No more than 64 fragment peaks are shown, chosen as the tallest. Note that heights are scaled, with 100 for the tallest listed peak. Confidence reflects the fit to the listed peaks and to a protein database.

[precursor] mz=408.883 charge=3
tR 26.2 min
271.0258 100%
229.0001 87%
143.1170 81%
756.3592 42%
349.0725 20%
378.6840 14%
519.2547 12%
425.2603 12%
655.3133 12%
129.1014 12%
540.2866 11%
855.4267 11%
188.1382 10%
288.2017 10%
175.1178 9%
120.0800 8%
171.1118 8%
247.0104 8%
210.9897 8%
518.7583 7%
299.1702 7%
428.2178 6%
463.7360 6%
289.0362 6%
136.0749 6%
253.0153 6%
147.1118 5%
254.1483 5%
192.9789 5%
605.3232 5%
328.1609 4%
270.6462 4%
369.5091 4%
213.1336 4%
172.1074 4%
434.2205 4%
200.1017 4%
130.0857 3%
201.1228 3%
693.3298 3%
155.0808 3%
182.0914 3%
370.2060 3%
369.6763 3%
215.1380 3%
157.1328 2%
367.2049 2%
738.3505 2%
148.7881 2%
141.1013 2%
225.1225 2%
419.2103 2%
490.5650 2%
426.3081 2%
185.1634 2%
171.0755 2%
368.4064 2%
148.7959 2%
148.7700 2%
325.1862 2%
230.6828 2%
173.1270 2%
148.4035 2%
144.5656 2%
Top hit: [Carbamidomethyl]-LQAVTDDHIR - 0.85
Modifications: carbamidomethylation on the N-terminus
Chemical formula: C51H85N17O18
Intensity explained: 45%
Protein match: Flavin reductase (NADPH) (BLVRB, P30043)
Protein positions: 125-134
Protein's organism: Homo sapiens
Peaks accounted for:
271.0258 100% "n/a"
229.0001 87% "n/a"
143.1170 81% "a1"
756.3592 42% "y6"
349.0725 20% "n/a"
378.6840 14% "y6++"
519.2547 12% "y9-NH3++"
425.2603 12% "y3"
655.3133 12% "y5"
129.1014 12% "n/a"
540.2866 11% "y4"
855.4267 11% "y7"
188.1382 10% "n/a"
288.2017 10% "y2"
175.1178 9% "y1"
120.0800 8% "n/a"
171.1118 8% "b1"
247.0104 8% "n/a"
210.9897 8% "n/a"
518.7583 7% "y9-H2O++"
299.1702 7% "b2"
428.2178 6% "y7++"
463.7360 6% "y8++"
289.0362 6% "n/a"
136.0749 6% "n/a"
253.0153 6% "n/a"
147.1118 5% "n/a"
254.1483 5% "n/a"
192.9789 5% "n/a"
605.3232 5% "n/a"
328.1609 4% "y5++"
270.6462 4% "y4++"
369.5091 4% "n/a"
213.1336 4% "y3++"
172.1074 4% "int QA-CO"
434.2205 4% "n/a"
200.1017 4% "int QA"
130.0857 3% "n/a"
201.1228 3% "int VT"
693.3298 3% "n/a"
155.0808 3% "n/a"
182.0914 3% "n/a"
370.2060 3% "b3"
369.6763 3% "y6-H2O++"
215.1380 3% "n/a"
157.1328 2% "n/a"
367.2049 2% "n/a"
738.3505 2% "y6-H2O"
148.7881 2% "n/a"
141.1013 2% "n/a"
225.1225 2% "n/a"
419.2103 2% "y7-H2O++"
490.5650 2% "n/a"
426.3081 2% "n/a"
185.1634 2% "n/a"
171.0755 2% "n/a"
368.4064 2% "n/a"
148.7959 2% "n/a"
148.7700 2% "n/a"
325.1862 2% "n/a"
230.6828 2% "n/a"
173.1270 2% "int VT-CO"
148.4035 2% "n/a"
144.5656 2% "n/a"

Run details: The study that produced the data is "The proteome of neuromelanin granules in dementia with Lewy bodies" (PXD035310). The sample analysed here came from Homo sapiens. The protease used was trypsin. These are HCD spectra acquired on Orbitrap Fusion Lumos.